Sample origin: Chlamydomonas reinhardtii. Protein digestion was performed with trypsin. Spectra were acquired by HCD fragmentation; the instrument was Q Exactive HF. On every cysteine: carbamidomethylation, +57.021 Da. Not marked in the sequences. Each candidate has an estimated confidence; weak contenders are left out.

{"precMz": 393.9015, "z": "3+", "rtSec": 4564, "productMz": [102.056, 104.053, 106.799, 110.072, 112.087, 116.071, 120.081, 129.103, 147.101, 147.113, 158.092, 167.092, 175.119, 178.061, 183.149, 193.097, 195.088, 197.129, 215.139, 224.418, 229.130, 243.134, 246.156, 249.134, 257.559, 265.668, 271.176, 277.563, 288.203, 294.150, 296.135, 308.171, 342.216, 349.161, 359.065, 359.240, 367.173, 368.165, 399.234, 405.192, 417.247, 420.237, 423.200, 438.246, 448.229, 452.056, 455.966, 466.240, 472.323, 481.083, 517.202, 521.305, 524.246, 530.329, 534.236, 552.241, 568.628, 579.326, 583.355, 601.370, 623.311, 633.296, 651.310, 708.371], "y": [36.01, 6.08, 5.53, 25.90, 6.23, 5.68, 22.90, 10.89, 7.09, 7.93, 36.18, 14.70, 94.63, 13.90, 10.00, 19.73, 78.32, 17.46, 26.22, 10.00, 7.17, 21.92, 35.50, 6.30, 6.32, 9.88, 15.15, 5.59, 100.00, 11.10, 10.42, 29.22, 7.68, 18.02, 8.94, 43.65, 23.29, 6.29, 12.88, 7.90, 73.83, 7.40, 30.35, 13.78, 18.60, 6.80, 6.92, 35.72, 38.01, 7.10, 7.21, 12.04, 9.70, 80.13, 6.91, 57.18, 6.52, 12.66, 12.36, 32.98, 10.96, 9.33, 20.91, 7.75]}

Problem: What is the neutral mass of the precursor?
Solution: Mass (neutral) 1178.683 Da, computed as (m/z − 1.00728) × 3.

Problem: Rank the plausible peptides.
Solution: {"GHTAVIELLAR": "99%"}

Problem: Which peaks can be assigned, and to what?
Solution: immonium E at 102.056; immonium H at 110.072; immonium R-NH3 at 112.087; y_1-NH3+ at 158.092; a_2+ at 167.092; y_1+ at 175.119; b_2+ at 195.088; internal IE-CO at 215.139; y_2-NH3+ at 229.130; internal IE at 243.134; y_2+ at 246.156; b_3+ at 296.135; y_3-NH3+ at 342.216; b_4-H2O+ at 349.161; y_3+ at 359.240; b_4+ at 367.173; a_5+ at 438.246; b_5-H2O+ at 448.229; b_5+ at 466.240; y_4+ at 472.323; b_6+ at 579.326; y_5-H2O+ at 583.355; y_5+ at 601.370; b_7+ at 708.371

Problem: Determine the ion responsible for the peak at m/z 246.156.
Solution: That peak, m/z 246.156, is y_2+: the last 2 residues (AR), charge 1+.

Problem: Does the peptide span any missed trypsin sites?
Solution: No, none.